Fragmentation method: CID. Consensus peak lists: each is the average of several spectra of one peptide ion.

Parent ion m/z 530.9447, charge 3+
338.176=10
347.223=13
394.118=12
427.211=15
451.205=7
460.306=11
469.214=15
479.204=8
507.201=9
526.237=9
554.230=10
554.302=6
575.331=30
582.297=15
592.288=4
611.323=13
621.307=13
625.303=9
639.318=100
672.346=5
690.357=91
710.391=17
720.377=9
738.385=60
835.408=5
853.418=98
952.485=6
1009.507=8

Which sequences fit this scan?
LHSMLGVYDDILSK
Match confidence: very high, 98%

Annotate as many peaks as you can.
y_3 at 347.223 | y_4 at 460.306 | y_5 at 575.331 | y_6 at 690.357 | y_7 at 853.418 | y_7(2+) at 427.211 | y_8 at 952.485 | y_9 at 1009.507 | b_3 at 338.176 | b_4 at 469.214 | b_5 at 582.297 | b_6 at 639.318 | b_7 at 738.385 | y_6-H2O at 672.346 | y_7-H2O at 835.408 | b_4-H2O at 451.205 | b_6-H2O at 621.307 | b_7-H2O at 720.377 | a_5 at 554.302 | a_6 at 611.323 | a_7 at 710.391 | int YDD at 394.118 | int YDDI at 507.201

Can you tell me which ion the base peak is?
m/z 639.318 = b_6; the first 6 residues (LHSMLG), charge 1+.